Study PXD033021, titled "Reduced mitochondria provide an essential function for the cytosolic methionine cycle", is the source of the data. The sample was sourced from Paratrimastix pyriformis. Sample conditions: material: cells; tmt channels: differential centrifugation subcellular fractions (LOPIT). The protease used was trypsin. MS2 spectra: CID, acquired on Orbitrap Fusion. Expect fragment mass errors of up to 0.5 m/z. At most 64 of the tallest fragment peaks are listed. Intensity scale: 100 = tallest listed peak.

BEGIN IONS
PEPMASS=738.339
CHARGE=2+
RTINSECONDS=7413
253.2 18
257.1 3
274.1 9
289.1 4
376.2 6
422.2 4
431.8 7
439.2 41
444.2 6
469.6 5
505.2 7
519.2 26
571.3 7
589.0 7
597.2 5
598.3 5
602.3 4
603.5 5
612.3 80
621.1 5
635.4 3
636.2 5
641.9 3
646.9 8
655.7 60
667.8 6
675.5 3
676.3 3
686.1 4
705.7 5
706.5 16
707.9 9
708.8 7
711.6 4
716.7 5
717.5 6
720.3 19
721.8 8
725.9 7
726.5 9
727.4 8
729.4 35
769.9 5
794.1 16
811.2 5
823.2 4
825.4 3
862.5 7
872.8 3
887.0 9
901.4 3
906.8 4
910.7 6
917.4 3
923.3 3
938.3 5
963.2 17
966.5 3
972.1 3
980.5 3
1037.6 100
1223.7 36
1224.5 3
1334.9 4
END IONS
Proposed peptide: (tmt)-TGSNSM(ox)DVWSF - confident
PTMs: a TMT 6/10/11-plex tag on the N-terminus and oxidation on M6
Elemental formula: C61[13C]4H95N14[15N]O22S
Calculated monoisotopic mass: 1474.6601 Da
Explained intensity: 34%
Backbone bonds with an ion: 3 of 10
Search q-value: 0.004
Source protein: CRE-TAG-53 protein (PAPYR_2922, A0ABQ8UND7)
Species: Paratrimastix pyriformis
Precursor neutral mass: 1474.663 Da
Assignments: 1037.6 b8, 439.2 y3, 1223.7 b9, 729.4 prec-H2O²⁺, 253.2 y2, 571.3 b4-H2O, 938.3 b7, 1224.5 b9 M+1, 635.4 y5-H2O